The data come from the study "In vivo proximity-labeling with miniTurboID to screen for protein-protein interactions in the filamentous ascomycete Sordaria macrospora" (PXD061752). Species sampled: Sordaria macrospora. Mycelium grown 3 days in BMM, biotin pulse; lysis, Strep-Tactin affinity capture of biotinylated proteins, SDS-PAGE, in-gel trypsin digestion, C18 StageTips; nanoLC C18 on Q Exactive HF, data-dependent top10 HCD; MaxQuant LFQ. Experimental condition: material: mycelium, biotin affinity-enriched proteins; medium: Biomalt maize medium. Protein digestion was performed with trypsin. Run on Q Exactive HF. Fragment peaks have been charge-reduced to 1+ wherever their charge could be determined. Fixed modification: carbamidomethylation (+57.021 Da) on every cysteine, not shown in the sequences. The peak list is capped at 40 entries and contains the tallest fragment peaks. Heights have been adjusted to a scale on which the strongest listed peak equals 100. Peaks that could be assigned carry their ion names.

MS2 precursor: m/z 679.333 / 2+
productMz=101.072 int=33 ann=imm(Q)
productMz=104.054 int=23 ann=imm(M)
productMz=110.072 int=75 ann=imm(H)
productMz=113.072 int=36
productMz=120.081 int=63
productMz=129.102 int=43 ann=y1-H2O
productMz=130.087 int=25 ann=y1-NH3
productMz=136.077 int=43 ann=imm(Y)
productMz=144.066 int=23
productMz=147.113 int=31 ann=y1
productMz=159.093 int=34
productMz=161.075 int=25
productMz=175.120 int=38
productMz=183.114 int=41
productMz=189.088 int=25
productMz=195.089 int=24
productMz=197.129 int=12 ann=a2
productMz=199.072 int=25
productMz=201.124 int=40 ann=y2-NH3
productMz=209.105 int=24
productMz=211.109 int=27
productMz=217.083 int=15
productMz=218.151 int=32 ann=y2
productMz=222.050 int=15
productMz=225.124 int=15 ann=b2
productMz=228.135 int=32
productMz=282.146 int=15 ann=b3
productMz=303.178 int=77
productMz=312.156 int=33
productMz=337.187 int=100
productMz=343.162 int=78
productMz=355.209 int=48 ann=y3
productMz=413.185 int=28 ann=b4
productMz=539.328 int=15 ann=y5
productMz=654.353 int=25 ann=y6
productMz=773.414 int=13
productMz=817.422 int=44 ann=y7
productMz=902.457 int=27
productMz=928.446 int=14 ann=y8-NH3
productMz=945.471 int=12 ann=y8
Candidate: [Gln->pyro-Glu]-QIGMQYDLAHAK (0.99)
Mods: cyclisation to pyroglutamate on the N-terminus; Chemical formula: C60H92N16O18S; Theoretical neutral mass: 1356.6496 Da; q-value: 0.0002; Protein's organism: Sordaria macrospora; Order not fixed by the main ion series: Q1-I2, L8-A9